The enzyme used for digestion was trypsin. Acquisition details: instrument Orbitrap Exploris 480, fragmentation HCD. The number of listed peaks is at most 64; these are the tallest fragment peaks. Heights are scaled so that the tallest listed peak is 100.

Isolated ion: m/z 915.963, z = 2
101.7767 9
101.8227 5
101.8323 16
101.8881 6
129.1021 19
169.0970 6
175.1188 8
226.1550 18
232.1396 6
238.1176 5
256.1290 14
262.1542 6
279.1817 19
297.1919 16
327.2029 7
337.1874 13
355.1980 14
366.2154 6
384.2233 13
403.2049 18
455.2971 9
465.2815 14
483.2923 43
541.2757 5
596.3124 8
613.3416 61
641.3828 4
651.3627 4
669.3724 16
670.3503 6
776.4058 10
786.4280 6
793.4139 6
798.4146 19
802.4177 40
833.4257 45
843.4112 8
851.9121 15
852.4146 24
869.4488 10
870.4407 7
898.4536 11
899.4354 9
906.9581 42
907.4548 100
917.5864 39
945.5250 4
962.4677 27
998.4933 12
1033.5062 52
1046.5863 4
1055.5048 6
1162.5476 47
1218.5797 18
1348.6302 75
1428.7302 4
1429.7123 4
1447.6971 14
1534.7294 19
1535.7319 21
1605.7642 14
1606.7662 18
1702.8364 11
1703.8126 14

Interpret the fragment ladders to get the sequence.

A precursor at m/z 915.963 with charge 2+ means a neutral mass of 1829.911 Da.

The y-ion series, read from the C-terminus, with a start of 19.018 (water plus a proton):
y1 175.1188: +156.1010 = R
y2 232.1396: +57.0208 = G
y4 403.2049: +171.0653 = maybe G + N; order not shown
y6 613.3416: +210.1367 = maybe L/I + P; order not shown
y7 776.4058: +163.0642 = Y
y8 833.4257: +57.0199 = G
y9 962.4677: +129.0420 = E
y10 1033.5062: +71.0385 = A
y11 1162.5476: +129.0414 = E
y12 1348.6302: +186.0826 = W
y13 1447.6971: +99.0669 = V
y14 1534.7294: +87.0323 = S
y15 1605.7642: +71.0348 = A
MH+ minus the last y ion: 225.15 = maybe K + P; order not shown

The b series goes from the N-terminus, and its starting value is a proton (1.007):
b2 226.1550: +225.1477 = maybe K + P; order not shown
b3 297.1919: +71.0369 = A
b4 384.2233: +87.0314 = S
b5 483.2923: +99.0690 = V
b6 669.3724: +186.0801 = W
b7 798.4146: +129.0422 = E
b8 869.4488: +71.0342 = A
b9 998.4933: +129.0445 = E
b11 1218.5797: +220.0864 = maybe G + Y; order not shown

Reading, N- to C-terminus: <gap 225.1477>ASVWEAEGY<gap 210.1367><gap 171.0653>GR (unresolved stretches are given as masses).

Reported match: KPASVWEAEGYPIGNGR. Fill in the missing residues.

225.1477 Da is KP, whose residues add up to 225.148.
210.1367 Da is PI, whose residues add up to 210.137.
171.0653 Da is GN, whose residues add up to 171.064.
Its calculated mass is 1829.906 Da, and the precursor gives 1829.911.

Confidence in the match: confident
Assigned peaks: p-NH3²⁺ at 907.4548, y12 at 1348.6302, y6 at 613.3416, y10 at 1033.5062, y11 at 1162.5476, y8 at 833.4257, b5 at 483.2923, p-H2O²⁺ at 906.9581, y9 at 962.4677, y16²⁺ iso1 at 852.4146, y14 iso1 at 1535.7319, y14 at 1534.7294, b3-H2O at 279.1817, b7 at 798.4146, b11 at 1218.5797, b2 at 226.1550, y4 at 403.2049, y15 iso1 at 1606.7662, b6 at 669.3724, b3 at 297.1919, y16²⁺ at 851.9121, int(PASV) at 355.1980, b5-H2O at 465.2815, y13 at 1447.6971, int(PAS) at 256.1290, y15 at 1605.7642, b4 at 384.2233, b9 at 998.4933, y7 at 776.4058, b8 at 869.4488, a5 at 455.2971, y6-NH3 at 596.3124, y1 at 175.1188, int(PA) at 169.0970, b4-H2O at 366.2154, y2 at 232.1396, int(PASVW) at 541.2757, int(PAS-H2O) at 238.1176, b6-H2O at 651.3627